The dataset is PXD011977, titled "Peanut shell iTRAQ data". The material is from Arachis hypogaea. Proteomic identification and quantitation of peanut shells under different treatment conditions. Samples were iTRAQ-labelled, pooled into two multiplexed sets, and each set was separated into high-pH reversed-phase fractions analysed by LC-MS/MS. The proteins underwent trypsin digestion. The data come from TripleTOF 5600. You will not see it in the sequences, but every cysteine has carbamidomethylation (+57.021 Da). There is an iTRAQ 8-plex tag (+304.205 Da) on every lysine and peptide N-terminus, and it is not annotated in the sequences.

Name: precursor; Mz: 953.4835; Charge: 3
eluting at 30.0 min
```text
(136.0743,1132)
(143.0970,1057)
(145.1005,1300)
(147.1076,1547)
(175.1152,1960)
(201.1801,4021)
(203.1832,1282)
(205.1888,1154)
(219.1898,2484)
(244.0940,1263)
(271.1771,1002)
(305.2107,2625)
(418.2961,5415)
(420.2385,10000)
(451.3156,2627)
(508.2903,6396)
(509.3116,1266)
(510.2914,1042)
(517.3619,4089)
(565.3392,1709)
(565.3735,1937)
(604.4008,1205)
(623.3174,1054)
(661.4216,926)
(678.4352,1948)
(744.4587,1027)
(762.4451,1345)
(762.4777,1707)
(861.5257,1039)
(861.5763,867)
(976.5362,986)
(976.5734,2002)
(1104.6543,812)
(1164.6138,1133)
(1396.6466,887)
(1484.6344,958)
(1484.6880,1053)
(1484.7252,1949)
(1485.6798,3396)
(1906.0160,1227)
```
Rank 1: IVSGTVDQSDGAFLDENQLNK [high]
Molecular formula: C109[13C]14H200N32[15N]2O43
Monoisotopic mass: 2857.4919 Da
Cleavages seen: 10 of 20
Precursor neutral mass: 2857.429 Da
Order not shown by the fragments: Q8-L14, D15-Q18, L19-N20
Peak labels: 451.3156 [y1] | 678.4352 [y3] | 1164.6138 [y7] | 418.2961 [b1] | 517.3619 [b2] | 604.4008 [b3] | 661.4216 [b4] | 762.4777 [b5] | 861.5257 [b6] | 976.5734 [b7] | 744.4587 [b5-H2O] | 244.0940 [int DGA] | 305.2107 [tag ion]